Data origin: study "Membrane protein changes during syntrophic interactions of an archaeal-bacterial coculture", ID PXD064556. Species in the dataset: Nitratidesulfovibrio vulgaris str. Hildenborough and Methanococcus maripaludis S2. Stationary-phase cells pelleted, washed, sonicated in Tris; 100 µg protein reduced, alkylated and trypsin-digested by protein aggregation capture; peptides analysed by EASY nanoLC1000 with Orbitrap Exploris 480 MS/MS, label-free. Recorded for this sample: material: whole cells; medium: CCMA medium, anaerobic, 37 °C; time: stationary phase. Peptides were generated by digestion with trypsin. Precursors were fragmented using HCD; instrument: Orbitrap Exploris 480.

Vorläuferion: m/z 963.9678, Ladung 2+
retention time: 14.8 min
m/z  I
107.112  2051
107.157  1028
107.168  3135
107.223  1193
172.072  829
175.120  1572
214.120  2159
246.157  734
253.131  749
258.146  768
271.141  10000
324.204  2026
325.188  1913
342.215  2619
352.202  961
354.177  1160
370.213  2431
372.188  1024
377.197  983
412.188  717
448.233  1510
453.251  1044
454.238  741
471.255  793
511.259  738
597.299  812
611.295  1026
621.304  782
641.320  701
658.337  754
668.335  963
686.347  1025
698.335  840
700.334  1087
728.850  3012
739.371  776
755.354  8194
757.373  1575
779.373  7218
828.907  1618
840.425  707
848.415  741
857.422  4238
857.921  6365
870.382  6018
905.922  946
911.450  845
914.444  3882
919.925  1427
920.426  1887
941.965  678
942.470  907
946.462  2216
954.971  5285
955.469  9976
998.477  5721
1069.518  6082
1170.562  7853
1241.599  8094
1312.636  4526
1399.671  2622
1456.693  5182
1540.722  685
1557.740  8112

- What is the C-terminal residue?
  Arginine, written R.

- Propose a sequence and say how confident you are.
  1. VNGVTGSAATAKDGSYAMAR | 0.90

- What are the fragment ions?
  175.120 → y(1)
246.157 → y(2)
377.197 → y(3)
448.233 → y(4)
611.295 → y(5)
698.335 → y(6)
755.354 → y(7)
870.382 → y(8)
998.477 → y(9)
1069.518 → y(10)
1170.562 → y(11)
1241.599 → y(12)
621.304 → y(12)(2+)
1312.636 → y(13)
1399.671 → y(14)
700.334 → y(14)(2+)
1456.693 → y(15)
728.850 → y(15)(2+)
1557.740 → y(16)
779.373 → y(16)(2+)
828.907 → y(17)(2+)
857.422 → y(18)(2+)
914.444 → y(19)(2+)
214.120 → b(2)
271.141 → b(3)
370.213 → b(4)
471.255 → b(5)
686.347 → b(8)
1540.722 → y(16)-NH3
848.415 → y(18)-H2O(2+)
905.922 → y(19)-NH3(2+)
253.131 → b(3)-H2O
352.202 → b(4)-H2O
453.251 → b(5)-H2O
597.299 → b(7)-H2O
668.335 → b(8)-H2O
739.371 → b(9)-H2O
840.425 → b(10)-H2O
342.215 → a(4)
954.971 → p-H2O(2+)
955.469 → p-NH3(2+)
172.072 → internal NG
258.146 → internal GVT
372.188 → internal NGVT
857.921 → y(18)(2+)+i

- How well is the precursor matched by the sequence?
  Compared with the calculated m/z (963.9705), the error amounts to -2.8 ppm.